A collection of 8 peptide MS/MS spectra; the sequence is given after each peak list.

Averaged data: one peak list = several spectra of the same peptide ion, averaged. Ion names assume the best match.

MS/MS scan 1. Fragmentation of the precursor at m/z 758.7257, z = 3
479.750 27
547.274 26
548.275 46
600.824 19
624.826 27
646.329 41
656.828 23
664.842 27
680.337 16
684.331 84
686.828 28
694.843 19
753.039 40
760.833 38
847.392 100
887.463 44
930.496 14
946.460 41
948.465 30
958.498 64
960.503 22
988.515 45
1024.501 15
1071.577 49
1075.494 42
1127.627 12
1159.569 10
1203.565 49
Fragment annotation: 547.274 (y5), 684.331 (y6 +H), 847.392 (y7 +Y), 946.460 (y8 +V), 1075.494 (y9 +E), 1203.565 (y10 +Q), 646.329 (b6), 887.463 (b8 +LQ), 958.498 (b9 +A), 479.750 (b9^2), 1071.577 (b10 +I), 664.842 (b12^2 +QE), 930.496 (a9), 753.039 (parent-NH3^3)
Putative peptide: ARPYGTLQAIQEVYHESGVR
Est. probability: 90%

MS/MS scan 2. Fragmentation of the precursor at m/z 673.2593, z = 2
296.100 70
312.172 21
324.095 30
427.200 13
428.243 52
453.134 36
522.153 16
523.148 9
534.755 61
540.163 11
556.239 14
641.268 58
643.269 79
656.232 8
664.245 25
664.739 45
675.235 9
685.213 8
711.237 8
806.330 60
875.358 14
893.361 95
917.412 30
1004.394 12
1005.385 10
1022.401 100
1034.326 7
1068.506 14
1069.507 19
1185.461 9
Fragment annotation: 312.172 (y2 +HR), 427.200 (y3 +D), 556.239 (y4 +E), 643.269 (y5 +S), 806.330 (y6 +Y), 893.361 (y7 +S), 1022.401 (y8 +E), 1185.461 (y9 +Y), 324.095 (b2 +C(+57.02)Y), 453.134 (b3 +E), 540.163 (b4 +S), 1034.326 (b8), 875.358 (y7-H2O), 1004.394 (y8-H2O), 522.153 (b4-H2O), 685.213 (b5-H2O), 296.100 (a2), 664.245 (parent-H2O^2), 664.739 (parent-NH3^2), 523.148 (b4-H2O 13C), 1005.385 (y8-H2O 13C)
Putative peptide: C(+57.02)YESYSEDHR
Est. probability: 99%

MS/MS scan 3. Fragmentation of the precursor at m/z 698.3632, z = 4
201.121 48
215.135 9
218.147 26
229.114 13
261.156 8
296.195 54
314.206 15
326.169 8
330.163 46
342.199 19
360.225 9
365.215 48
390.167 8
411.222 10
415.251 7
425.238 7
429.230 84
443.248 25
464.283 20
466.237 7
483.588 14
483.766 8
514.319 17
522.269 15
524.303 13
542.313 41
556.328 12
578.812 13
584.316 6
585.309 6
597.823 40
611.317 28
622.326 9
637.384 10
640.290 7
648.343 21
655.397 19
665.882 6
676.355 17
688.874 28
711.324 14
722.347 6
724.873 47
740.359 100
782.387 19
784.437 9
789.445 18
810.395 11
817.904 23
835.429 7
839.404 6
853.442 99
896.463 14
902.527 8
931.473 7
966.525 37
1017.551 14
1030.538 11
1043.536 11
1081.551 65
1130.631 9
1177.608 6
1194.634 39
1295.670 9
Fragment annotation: 466.237 (y4), 622.326 (y6 +GV), 835.429 (y8 +NV), 676.355 (y13^2), 724.873 (y14^2 +P), 483.588 (y14^3), 782.387 (y15^2 +D), 817.904 (y16^2 +A), 326.169 (b3 +DPI), 896.463 (b9), 1043.536 (b10 +F)
Putative peptide: DPILGVTEAFLADPSSDKVNVGVGAYR
Est. probability: 90%

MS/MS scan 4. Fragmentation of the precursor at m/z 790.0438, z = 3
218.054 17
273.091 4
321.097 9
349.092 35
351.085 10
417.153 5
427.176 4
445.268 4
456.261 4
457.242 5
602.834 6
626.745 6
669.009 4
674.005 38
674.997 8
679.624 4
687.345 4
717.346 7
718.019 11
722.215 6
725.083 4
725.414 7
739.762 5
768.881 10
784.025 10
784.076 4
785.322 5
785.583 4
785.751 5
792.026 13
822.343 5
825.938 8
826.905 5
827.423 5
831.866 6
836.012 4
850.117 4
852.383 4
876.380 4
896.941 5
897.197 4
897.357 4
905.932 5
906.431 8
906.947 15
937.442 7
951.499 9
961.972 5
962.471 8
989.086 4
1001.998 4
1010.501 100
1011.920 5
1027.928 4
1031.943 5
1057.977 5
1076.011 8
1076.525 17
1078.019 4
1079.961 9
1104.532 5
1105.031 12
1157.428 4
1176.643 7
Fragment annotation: 725.414 (y7), 951.499 (y9 +PE), 1176.643 (y11 +PK), 768.881 (y14^2 +C(+57.02)EA), 961.972 (y17^2 +LC(+57.02)I), 1010.501 (y18^2 +P), 674.005 (y18^3), 1076.011 (y19^2 +M), 1104.532 (y20^2 +G), 218.054 (b2 +C(+57.02)G), 349.092 (b3 +M), 822.343 (b14^2), 1001.998 (y18-NH3^2), 321.097 (a3), 784.025 (parent-H2O^3), 962.471 (y17^2 13C), 1076.525 (y19^2 13C), 1105.031 (y20^2 13C)
Putative peptide: C(+57.02)GMPLC(+57.02)IC(+57.02)EAPKPEPSPTPVK
Est. probability: 90%

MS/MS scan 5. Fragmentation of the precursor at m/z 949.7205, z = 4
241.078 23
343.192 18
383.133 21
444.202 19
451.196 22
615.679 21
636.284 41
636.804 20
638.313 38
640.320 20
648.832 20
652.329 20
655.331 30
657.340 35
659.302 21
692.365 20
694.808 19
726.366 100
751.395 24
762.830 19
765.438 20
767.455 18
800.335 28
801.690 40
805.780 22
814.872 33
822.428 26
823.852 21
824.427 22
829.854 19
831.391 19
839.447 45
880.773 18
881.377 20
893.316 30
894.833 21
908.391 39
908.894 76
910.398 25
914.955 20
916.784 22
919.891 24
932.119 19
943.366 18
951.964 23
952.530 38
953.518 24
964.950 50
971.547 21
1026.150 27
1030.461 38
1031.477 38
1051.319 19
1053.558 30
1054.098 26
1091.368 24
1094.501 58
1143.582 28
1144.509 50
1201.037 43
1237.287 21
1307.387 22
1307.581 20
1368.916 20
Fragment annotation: 451.196 (y4), 636.284 (y11^2), 908.391 (y16^2), 964.950 (y17^2 +L), 1144.509 (y20^2 +TEE), 1201.037 (y21^2 +I), 655.331 (b6), 726.366 (b7 +A), 839.447 (b8 +I), 952.530 (b9 +L), 1053.558 (b10 +T), 638.313 (b6-NH3), 822.428 (b8-NH3), 908.894 (y16^2 13C), 953.518 (b9 13C)
Putative peptide: ANLQDLAILTGGEVITEELGMNLENVEPHMLGSC(+57.02)K
Est. probability: 90%

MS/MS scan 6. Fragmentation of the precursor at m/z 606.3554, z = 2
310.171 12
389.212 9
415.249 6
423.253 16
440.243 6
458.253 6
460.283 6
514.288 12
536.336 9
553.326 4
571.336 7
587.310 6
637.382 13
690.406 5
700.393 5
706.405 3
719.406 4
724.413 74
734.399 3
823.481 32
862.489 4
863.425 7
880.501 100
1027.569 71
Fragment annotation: 310.171 (y2 +YK), 423.253 (y3 +I), 536.336 (y4 +I), 637.382 (y5 +T), 724.413 (y6 +S), 823.481 (y7 +V), 880.501 (y8 +G), 1027.569 (y9 +F), 514.288 (y9^2), 389.212 (b4), 706.405 (y6-H2O), 862.489 (y8-H2O), 415.249 (int. STII)
Putative peptide: ALFGVSTIIYK
Est. probability: 99%

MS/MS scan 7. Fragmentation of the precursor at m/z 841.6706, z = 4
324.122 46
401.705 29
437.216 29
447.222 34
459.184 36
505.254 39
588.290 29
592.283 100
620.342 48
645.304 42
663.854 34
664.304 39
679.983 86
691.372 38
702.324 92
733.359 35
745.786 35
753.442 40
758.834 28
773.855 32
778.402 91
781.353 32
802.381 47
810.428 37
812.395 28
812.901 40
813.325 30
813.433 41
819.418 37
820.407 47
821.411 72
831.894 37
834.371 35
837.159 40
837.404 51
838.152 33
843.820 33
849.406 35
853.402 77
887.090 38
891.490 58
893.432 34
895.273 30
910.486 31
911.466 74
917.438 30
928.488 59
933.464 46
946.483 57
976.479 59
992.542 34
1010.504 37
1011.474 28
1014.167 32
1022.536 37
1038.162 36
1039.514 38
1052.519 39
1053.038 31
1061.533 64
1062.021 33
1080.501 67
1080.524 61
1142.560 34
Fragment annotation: 505.254 (y4), 592.283 (y5 +S), 819.418 (y7 +NL), 933.464 (y8 +N), 1080.524 (y9 +F), 679.983 (y18^3), 976.479 (y26^3), 1014.167 (y27^3 +I), 812.901 (y29^4 +HA), 324.122 (b3 +DHA), 437.216 (b4 +I), 802.381 (b7 +HLD), 401.705 (b7^2), 663.854 (b12^2), 810.428 (b15^2 +HGV), 910.486 (b17^2 +EA), 1010.504 (b19^2 +AE), 1142.560 (b21^2 +TY), 887.090 (b24^3 +FNN), 664.304 (y11-NH3^2), 1052.519 (b20-NH3^2), 837.159 (parent-H2O^4), 837.404 (parent-NH3^4), 1053.038 (b20-NH3^2 13C)
Putative peptide: DHAIHLDLIGQIHGVEAAETYFNNLSDKDK
Est. probability: 90%

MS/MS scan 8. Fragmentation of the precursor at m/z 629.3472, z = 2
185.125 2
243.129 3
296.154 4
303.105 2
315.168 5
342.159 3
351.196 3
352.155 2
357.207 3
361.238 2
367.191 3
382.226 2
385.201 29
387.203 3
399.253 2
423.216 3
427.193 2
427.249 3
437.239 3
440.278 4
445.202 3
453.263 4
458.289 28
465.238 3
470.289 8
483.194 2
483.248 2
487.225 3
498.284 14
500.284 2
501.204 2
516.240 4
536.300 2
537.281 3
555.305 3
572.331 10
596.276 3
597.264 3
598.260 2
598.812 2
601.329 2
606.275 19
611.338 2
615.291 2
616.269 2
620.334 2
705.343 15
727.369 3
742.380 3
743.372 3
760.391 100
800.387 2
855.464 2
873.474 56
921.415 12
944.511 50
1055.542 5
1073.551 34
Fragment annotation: 361.238 (y3 +TLK), 458.289 (y4 +P), 572.331 (y5 +N), 760.391 (y7 +MG), 873.474 (y8 +L), 437.239 (y8^2), 944.511 (y9 +A), 1073.551 (y10 +E), 537.281 (y10^2), 185.125 (b2 +AL), 385.201 (b4 +EA), 498.284 (b5 +L), 800.387 (b8 +MGN), 440.278 (y4-H2O), 555.305 (y5-NH3), 611.338 (y6-H2O), 742.380 (y7-H2O), 743.372 (y7-NH3), 855.464 (y8-H2O), 1055.542 (y10-H2O), 296.154 (b3-H2O), 367.191 (b4-H2O), 357.207 (a4), 470.289 (a5), 620.334 (parent-H2O^2), 243.129 (int. LE), 303.105 (int. MGN), 427.249 (int. LEAL), 445.202 (int. EALM)
Putative peptide: ALEALMGNPTLK
Est. probability: 99%

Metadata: The sample was prepared from Zea mays. How were the ions fragmented? By CID.